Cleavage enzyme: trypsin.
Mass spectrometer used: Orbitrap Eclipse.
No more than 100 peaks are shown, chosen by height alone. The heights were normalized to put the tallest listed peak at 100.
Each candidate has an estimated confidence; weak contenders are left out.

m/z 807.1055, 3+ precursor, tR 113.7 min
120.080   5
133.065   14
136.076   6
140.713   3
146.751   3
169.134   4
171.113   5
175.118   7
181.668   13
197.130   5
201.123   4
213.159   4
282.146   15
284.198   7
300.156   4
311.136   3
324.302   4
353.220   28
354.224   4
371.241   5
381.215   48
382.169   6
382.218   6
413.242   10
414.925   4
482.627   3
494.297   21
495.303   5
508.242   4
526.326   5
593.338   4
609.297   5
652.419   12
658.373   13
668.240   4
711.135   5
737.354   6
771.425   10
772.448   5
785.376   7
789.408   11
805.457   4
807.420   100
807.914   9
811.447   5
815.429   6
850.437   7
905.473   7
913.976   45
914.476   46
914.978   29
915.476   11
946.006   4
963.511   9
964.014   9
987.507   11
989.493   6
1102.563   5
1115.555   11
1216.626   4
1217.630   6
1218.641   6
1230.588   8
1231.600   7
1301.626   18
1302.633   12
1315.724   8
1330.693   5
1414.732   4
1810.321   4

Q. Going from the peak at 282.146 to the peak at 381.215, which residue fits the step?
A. Gap 99.069: valine (V), residue mass 99.068.

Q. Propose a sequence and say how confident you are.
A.
1. (pyro)-QVAVLVPTTLLADQHLQTFGER, very strong, 99%

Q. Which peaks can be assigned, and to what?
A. 120.080 -> imm F, 169.134 -> VP-CO internal, 171.113 -> VA internal, 175.118 -> y1, 197.130 -> VP internal, 213.159 -> VL internal, 282.146 -> b3, 284.198 -> AVL internal, 300.156 -> PTT internal, 353.220 -> a4, 354.224 -> a4+i, 381.215 -> b4, 382.218 -> b4+i, 413.242 -> PTTL internal, 494.297 -> b5, 495.303 -> b5+i, 508.242 -> y4, 526.326 -> PTTLL internal, 609.297 -> y5, 737.354 -> y6, 850.437 -> y7, 905.473 -> y16-NH3^2, 913.976 -> y16^2, 914.476 -> y16^2+i, 914.978 -> y16^2+2i, 915.476 -> y16^2+3i, 963.511 -> y17^2, 964.014 -> y17^2+i, 987.507 -> y8, 1115.555 -> y9, 1230.588 -> y10, 1231.600 -> y10+i, 1301.626 -> y11, 1302.633 -> y11+i, 1414.732 -> y12